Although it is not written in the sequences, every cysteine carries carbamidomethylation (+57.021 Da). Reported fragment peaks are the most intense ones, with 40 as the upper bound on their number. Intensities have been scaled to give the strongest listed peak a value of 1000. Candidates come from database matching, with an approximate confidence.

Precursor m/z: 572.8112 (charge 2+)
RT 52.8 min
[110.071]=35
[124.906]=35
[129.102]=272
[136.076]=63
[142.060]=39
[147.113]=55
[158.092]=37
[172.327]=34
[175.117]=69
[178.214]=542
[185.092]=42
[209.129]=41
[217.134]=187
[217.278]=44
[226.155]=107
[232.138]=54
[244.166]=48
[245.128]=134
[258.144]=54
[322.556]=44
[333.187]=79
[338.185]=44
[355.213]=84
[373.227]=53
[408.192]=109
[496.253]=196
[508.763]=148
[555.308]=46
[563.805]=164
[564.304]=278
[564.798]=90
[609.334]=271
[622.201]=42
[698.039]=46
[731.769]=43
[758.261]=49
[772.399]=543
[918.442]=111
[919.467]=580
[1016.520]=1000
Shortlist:
* KPFYLYTGR (prob. 99%)
Molecular formula: C56H81N13O13
Precursor mass error: +0.1 ppm
Protein match: Tryptophan--tRNA ligase, cytoplasmic (WARS1, P23381)
Species: Homo sapiens
Marked peaks: {"y8": 1016.52, "y7": 919.47, "y6": 772.40, "precursor-NH3++": 564.30, "y5": 609.33, "y4": 496.25, "internal PF-CO": 217.13, "precursor-H2O++": 563.81, "y8++": 508.76, "internal PF": 245.13, "internal PFY": 408.19, "b2": 226.16, "b3-H2O": 355.21, "y3": 333.19, "y1": 175.12, "imm. Y": 136.08, "y2": 232.14, "b3": 373.23, "b2-NH3": 209.13, "y1-NH3": 158.09}

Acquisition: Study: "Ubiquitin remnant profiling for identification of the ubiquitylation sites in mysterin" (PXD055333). Taxon: Homo sapiens. The sample: strain: HEK293T; material: cells; genotype: mysterin RING finger and ATPase mutant (H4014N/K2426A/K2775A) overexpression; extract: K-ε-GG ubiquitin remnant peptide enrichment. Proteins were cut into peptides with trypsin. Which instrument and fragmentation? Orbitrap Fusion Lumos and HCD.